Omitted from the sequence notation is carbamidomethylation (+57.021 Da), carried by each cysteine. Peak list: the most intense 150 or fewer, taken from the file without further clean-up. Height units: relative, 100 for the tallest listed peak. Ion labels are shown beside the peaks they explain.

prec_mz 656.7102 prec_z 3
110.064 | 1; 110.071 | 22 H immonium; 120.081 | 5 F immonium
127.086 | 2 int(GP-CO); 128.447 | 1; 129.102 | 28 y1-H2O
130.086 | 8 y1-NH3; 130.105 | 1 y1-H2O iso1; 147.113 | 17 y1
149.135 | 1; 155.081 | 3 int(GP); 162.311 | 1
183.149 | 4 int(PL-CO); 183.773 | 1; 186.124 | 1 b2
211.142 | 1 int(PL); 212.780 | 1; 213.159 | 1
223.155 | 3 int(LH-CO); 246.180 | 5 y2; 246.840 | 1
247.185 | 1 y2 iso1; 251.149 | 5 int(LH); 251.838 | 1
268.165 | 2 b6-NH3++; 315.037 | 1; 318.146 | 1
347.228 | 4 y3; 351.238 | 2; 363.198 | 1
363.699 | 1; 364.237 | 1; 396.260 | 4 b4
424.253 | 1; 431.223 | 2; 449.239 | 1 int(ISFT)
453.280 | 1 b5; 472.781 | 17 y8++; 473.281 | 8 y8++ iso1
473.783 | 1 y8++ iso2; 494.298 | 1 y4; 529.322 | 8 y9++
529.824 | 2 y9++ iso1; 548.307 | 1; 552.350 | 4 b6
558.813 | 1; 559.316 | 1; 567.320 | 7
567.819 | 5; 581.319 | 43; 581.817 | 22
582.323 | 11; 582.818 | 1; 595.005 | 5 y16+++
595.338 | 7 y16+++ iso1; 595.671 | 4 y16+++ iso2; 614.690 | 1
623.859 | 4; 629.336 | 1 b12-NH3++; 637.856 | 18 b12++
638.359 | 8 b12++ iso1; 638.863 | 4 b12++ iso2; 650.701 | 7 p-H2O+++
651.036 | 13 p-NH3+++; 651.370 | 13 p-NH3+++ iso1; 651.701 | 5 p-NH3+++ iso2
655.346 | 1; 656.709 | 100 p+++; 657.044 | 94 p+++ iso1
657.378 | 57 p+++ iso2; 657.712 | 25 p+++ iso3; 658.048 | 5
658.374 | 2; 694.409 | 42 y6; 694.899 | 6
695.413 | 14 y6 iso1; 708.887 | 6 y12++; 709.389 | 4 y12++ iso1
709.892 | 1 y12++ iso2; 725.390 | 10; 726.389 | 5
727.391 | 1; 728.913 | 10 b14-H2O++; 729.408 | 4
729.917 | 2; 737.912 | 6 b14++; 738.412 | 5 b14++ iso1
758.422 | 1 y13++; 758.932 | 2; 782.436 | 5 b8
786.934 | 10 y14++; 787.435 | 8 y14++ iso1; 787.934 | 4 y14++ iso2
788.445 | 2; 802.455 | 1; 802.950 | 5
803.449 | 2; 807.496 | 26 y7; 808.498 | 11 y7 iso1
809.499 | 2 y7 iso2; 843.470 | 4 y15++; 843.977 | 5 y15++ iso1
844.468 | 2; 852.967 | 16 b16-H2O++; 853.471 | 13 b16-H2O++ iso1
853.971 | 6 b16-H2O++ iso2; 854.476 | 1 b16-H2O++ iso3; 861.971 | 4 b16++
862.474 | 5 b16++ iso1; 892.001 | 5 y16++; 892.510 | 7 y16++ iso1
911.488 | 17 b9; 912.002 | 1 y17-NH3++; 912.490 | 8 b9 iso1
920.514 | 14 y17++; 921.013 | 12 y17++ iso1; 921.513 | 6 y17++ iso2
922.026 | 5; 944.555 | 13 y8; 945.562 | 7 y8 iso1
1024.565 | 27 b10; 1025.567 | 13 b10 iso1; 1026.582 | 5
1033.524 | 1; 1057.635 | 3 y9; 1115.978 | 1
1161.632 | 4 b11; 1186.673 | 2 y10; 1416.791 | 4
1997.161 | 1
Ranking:
#1 KGPLGVTEELHIISFTVK (99%)
Modified residues: none
Elemental formula: C91H150N22O26
Calculated monoisotopic mass: 1967.1092 Da
Precursor mass error: -0.2 ppm
Matched intensity: 83%
Bond coverage: 15 of 17
From protein: Signal transducer and activator of transcription 2 (STAT2, P52630)
Species: Homo sapiens
Measured neutral mass: 1967.109 Da

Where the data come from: The biological source of the sample is Homo sapiens. Fragmentation used: HCD.